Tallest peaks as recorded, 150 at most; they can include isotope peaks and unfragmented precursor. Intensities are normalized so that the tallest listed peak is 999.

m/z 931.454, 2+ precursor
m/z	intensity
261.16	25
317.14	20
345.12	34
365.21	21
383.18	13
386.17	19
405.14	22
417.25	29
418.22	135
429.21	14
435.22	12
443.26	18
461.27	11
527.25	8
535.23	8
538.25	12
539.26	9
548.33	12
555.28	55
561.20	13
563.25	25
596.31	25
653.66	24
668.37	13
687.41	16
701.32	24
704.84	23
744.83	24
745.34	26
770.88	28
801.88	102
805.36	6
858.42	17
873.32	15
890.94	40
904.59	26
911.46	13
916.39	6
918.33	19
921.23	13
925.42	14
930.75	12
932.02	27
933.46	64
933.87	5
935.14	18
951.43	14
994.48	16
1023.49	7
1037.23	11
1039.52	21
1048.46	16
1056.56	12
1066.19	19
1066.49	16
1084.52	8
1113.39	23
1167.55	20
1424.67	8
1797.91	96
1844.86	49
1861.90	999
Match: FLISSM[Oxidation]QENQLHGWR (99%)
Modified residues: oxidation on M6 | Chemical formula: C82H124N24O24S | Explained intensity: 57% | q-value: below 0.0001 | Source protein: Vegetatible incompatibility protein HET-E-1 (CCNA_00326, A0A0H3C517) | Residues: 187-201 | Taxon: Caulobacter vibrioides | Order taken from the database: F1-L2, S5-M6, E8-N9, G13-R15
Ions assigned: 1861.90 prec | 418.22 y3 | 555.28 y4 | 261.16 b2 | 701.32 y11²⁺ | 744.83 y12²⁺ | 1039.52 y8 | 1167.55 y9 | 443.26 b4-H2O | 1048.46 b9-H2O | 1066.49 b9 | 668.37 y5 | 538.25 y4-NH3 | 461.27 b4 | 1424.67 y12-CH4SO

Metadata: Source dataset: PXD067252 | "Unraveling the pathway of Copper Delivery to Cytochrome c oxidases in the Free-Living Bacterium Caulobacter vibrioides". Sample: Caulobacter vibrioides NA1000. Sample details: strain: NA1000; material: whole cells. Proteolytic enzyme: trypsin. Which instrument? timsTOF Pro.